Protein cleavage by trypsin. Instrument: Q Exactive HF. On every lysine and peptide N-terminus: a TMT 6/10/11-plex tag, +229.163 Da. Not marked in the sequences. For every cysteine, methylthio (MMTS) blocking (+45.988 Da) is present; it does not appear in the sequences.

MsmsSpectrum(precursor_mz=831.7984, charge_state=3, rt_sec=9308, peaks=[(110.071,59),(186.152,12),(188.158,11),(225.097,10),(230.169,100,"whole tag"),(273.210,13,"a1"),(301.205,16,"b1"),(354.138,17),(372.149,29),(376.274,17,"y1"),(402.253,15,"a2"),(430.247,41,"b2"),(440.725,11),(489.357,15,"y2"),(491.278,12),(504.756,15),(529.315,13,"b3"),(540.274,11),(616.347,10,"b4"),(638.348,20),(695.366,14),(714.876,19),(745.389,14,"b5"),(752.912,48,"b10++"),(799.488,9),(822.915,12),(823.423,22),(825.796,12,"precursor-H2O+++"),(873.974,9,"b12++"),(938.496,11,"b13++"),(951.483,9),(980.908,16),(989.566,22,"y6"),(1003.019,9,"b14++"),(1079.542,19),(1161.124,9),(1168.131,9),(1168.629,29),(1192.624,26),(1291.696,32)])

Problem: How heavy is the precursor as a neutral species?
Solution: 2492.373 Da, where the mass equals 3 times (m/z − 1.00728).

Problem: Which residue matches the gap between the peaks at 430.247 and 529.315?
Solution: Gap 99.068: valine (V), residue mass 99.068.

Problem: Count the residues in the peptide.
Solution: Its length is 16 residues.

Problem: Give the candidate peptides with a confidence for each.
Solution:
1. AEVSELKSSDLEEELK (prob. 99%)
Likely also present: GFGFGQGAGALVHSE (2+), giving y3 372.15, b3 491.28, b4 638.35, b5 695.37, b6 823.42, b8 951.48, b10 1079.54, b11 1192.62, b12 1291.70